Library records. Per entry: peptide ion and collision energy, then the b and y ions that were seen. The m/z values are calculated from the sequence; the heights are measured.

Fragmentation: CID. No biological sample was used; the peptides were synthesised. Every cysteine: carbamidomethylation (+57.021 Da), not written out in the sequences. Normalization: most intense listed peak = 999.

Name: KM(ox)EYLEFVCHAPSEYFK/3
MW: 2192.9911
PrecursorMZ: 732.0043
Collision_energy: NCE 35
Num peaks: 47
229.1259 2 y3^2
276.1376 29 b2
294.1812 65 y2
337.1632 1 y5^2
341.1674 8 b5^2
385.6896 5 y6^2
405.1802 30 b3
421.2082 4 y7^2
457.2445 135 y3
479.2230 26 b7^2
489.7376 118 y8^2
528.7571 25 b8^2
568.2436 117 b4
569.7529 149 y9^2
586.2871 31 y4
608.7725 14 b9^2
619.2872 101 y10^2
673.3192 38 y5
677.3019 305 b10^2
681.3276 204 b5
692.8214 366 y11^2
712.8205 540 b11^2
757.3427 72 y12^2
761.3469 11 b12^2
770.3719 999 y6
804.8629 18 b13^2
810.3702 183 b6
813.8847 114 y13^2
841.4091 547 y7
869.3842 209 b14^2
895.4163 202 y14^2
950.9158 310 b15^2
957.4387 162 b7
959.9376 430 y15^2
978.4680 342 y8
1024.4501 251 b16^2
1033.4553 926 y16^2
1056.5071 163 b8
1138.4987 183 y9
1216.5377 127 b9
1237.5670 35 y10
1353.5966 4 b10
1384.6354 19 y11
1424.6337 17 b11
1513.6780 11 y12
1521.6865 1 b12
1626.7621 5 y13

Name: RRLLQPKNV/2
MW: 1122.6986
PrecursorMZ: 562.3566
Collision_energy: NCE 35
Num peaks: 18
229.1421 14 y4^2
232.1292 23 y2
313.2095 48 b2
334.2217 6 b5^2
349.7134 17 y6^2
360.2242 50 y3
382.7481 47 b6^2
426.2935 34 b3
446.7956 999 b7^2
457.2769 350 y4
503.8171 478 b8^2
539.3776 247 b4
585.3355 25 y5
667.4362 331 b5
698.4196 34 y6
764.4890 76 b6
811.5036 17 y7
967.6047 13 y8

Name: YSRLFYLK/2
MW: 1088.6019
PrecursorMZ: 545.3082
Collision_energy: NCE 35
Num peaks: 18
251.1026 8 b2
260.1969 96 y2
334.1818 5 b5^2
342.2100 3 y5^2
407.2037 61 b3
415.7134 29 b6^2
420.2605 14 y6^2
423.2602 107 y3
463.7766 44 y7^2
472.2554 15 b7^2
520.2878 51 b4
570.3286 55 y4
667.3562 229 b5
683.4127 70 y5
830.4196 621 b6
839.5138 20 y6
926.5458 36 y7
943.5036 999 b7

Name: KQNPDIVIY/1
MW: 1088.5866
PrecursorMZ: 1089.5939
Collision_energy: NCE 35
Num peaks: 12
371.2037 33 b3
394.2336 2 y3
468.2565 8 b4
507.3177 4 y4
583.2834 176 b5
622.3447 6 y5
696.3675 280 b6
719.3974 92 y6
795.4359 546 b7
833.4404 21 y7
908.5200 999 b8
961.4989 20 y8

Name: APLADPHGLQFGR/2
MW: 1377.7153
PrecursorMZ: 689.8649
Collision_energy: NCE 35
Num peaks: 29
232.1404 27 y2
282.1812 93 b3
339.1901 15 y6^2
353.2183 85 b4
379.2088 70 y3
380.1928 124 b8^2
407.7196 32 y7^2
456.2459 106 y8^2
468.2453 746 b5
500.7642 36 b10^2
507.2674 110 y4
513.7594 99 y9^2
565.2980 21 b6
574.2984 21 b11^2
602.8091 19 b12^2
605.8200 119 y11^2
620.3515 41 y5
677.3729 222 y6
702.3569 52 b7
759.3784 52 b8
814.4318 33 y7
872.4625 40 b9
911.4846 999 y8
1000.5211 29 b10
1026.5116 138 y9
1097.5487 36 y10
1147.5895 4 b11
1204.6110 5 b12
1210.6327 16 y11

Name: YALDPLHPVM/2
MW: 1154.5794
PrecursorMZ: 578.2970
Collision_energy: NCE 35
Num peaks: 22
235.1077 472 b2
249.1267 31 y2
346.1795 178 y3
347.1913 107 y6^2
348.1918 175 b3
404.7047 12 y7^2
454.2372 8 b8^2
461.2468 203 y8^2
463.2187 628 b4
483.2384 80 y4
496.7653 45 y9^2
503.7715 179 b9^2
560.2715 110 b5
596.3225 17 y5
673.3555 65 b6
693.3752 999 y6
808.4022 574 y7
810.4145 226 b7
907.4672 4 b8
921.4863 713 y8
992.5234 71 y9
1006.5356 54 b9

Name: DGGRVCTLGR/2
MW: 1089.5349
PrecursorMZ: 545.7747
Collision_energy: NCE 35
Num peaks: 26
173.0557 4 b2
175.1190 11 y1
230.0771 2 b3
232.1404 9 y2
243.1270 1 b5^2
303.6550 4 y5^2
345.2245 9 y3
353.1892 1 y6^2
373.6661 2 b7^2
386.1783 10 b4
430.2082 3 b8^2
431.2398 6 y7^2
446.2722 23 y4
458.7189 4 b9^2
459.7505 12 y8^2
485.2467 5 b5
488.2613 999 y9^2
606.3028 38 y5
645.2773 5 b6
705.3712 46 y6
746.3250 9 b7
859.4091 19 b8
861.4724 3 y7
916.4305 19 b9
918.4938 1 y8
975.5153 1 y9

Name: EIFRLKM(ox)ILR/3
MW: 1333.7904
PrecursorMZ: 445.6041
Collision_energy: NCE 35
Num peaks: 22
175.1190 36 y1
201.1472 3 y3^2
243.1339 72 b2
273.6554 14 b4^2
274.6649 108 y4^2
288.2030 43 y2
330.1974 6 b5^2
338.7124 26 y5^2
394.2449 2 b6^2
395.2544 41 y6^2
401.2871 113 y3
467.7626 5 b7^2
473.3050 67 y7^2
524.3046 4 b8^2
546.8392 999 y8^2
548.3225 289 y4
580.8466 20 b9^2
603.3812 22 y9^2
659.3875 7 b5
676.4174 16 y5
787.4825 29 b6
789.5015 3 y6

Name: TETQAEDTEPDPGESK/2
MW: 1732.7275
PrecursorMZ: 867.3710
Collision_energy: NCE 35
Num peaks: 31
332.1452 12 b3
363.1874 9 y3
420.2089 12 y4
429.6956 1 y8^2
460.2038 23 b4
480.2195 1 y9^2
517.2617 757 y5
531.2409 60 b5
602.2542 1 y11^2
632.2886 28 y6
660.2835 83 b6
701.8021 19 y13^2
729.3414 999 y7
752.3259 318 y14^2
775.3104 143 b7
816.8472 5 y15^2
858.3840 321 y8
876.3582 49 b8
959.4316 176 y9
1005.4007 546 b9
1074.4586 293 y10
1102.4535 14 b10
1203.5012 236 y11
1217.4805 349 b11
1274.5383 204 y12
1314.5332 8 b12
1371.5547 15 b13
1402.5968 28 y13
1500.5973 107 b14
1503.6445 27 y14
1587.6293 28 b15

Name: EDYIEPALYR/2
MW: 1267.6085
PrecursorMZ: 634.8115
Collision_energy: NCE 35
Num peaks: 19
245.0768 22 b2
310.1818 4 y5^2
338.1823 94 y2
408.1401 93 b3
431.2451 9 y7^2
451.2664 28 y3
512.7767 46 y8^2
521.2242 96 b4
522.3035 39 y4
570.2902 3 y9^2
619.3562 999 y5
650.2668 110 b5
748.3988 563 y6
818.3567 6 b7
861.4828 149 y7
931.4407 33 b8
1024.5463 52 y8
1094.5040 11 b9
1139.5731 1 y9

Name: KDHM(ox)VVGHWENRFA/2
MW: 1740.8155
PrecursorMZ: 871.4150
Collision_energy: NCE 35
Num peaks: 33
244.1292 3 b2
381.1881 22 b3
392.1945 2 b7^2
393.2245 21 y3
480.2278 6 y7^2
507.2674 157 y4
528.2235 12 b4
558.2727 3 y9^2
607.8069 6 y10^2
618.2849 13 b10^2
627.2919 36 b5
636.3100 86 y5
675.3064 8 b11^2
681.3246 47 y11^2
726.3604 93 b6
749.8541 999 y12^2
753.3569 120 b12^2
783.3818 38 b7
807.3676 252 y13^2
822.3893 208 y6
826.8912 137 b13^2
920.4407 62 b8
959.4482 128 y7
1016.4697 451 y8
1106.5200 34 b9
1115.5381 248 y9
1214.6066 145 y10
1235.5626 70 b10
1349.6056 8 b11
1361.6420 49 y11
1498.7008 19 y12
1505.7067 1 b12
1613.7278 2 y13

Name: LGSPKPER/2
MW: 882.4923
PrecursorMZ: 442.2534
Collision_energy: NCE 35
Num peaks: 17
171.1128 79 b2
175.1190 247 y1
242.1499 80 b5^2
258.1448 112 b3
265.1583 42 y4^2
304.1616 19 y2
313.6847 999 y5^2
355.1976 93 b4
357.2007 803 y6^2
385.7114 376 y7^2
401.2143 702 y3
529.3093 255 y4
580.3453 65 b6
626.3621 541 y5
709.3879 225 b7
713.3940 71 y6
770.4155 46 y7

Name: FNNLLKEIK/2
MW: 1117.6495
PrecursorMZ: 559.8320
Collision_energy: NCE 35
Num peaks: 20
259.1708 2 y4^2
260.1969 577 y2
262.1186 213 b2
372.2549 28 y6^2
376.1616 114 b3
389.2395 110 y3
429.2764 116 y7^2
430.2372 21 b7^2
486.2979 273 y8^2
486.7793 273 b8^2
489.2456 110 b4
517.3344 231 y4
602.3297 112 b5
630.4185 425 y5
730.4246 46 b6
743.5026 189 y6
857.5455 396 y7
859.4672 999 b7
971.5884 35 y8
972.5513 381 b8